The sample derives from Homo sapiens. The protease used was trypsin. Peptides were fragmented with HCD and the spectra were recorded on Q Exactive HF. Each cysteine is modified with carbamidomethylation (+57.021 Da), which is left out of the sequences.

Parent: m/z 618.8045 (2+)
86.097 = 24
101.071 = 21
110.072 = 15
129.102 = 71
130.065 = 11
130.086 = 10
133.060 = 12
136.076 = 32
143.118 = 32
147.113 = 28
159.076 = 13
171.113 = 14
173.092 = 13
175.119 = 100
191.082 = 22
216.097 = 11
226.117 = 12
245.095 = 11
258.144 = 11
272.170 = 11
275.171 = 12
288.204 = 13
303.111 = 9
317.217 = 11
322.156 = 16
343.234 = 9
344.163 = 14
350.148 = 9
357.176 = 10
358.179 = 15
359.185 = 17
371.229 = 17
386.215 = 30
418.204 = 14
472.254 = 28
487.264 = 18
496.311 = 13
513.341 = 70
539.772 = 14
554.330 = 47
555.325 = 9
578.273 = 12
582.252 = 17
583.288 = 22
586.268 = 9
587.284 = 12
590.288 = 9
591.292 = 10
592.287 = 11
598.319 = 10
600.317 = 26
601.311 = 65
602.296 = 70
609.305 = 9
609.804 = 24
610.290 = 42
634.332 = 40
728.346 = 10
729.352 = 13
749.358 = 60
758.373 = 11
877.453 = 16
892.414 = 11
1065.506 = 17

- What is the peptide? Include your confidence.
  {"ASSNKDFTPNR": 0.99}

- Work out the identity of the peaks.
  175.119 y1 +R
386.215 y3 +PN
487.264 y4 +T
634.332 y5 +F
749.358 y6 +D
877.453 y7 +K
539.772 y9^2 +SN
583.288 y10^2 +S
159.076 b2 +AS
610.290 prec-17^2

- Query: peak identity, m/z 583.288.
  The peak at m/z 583.288 is the ion y10^2, which here means the last 10 residues (SSNKDFTPNR), charge 2+.

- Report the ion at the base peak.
  m/z 175.119, ion y1, the last residue (R), charge 1+.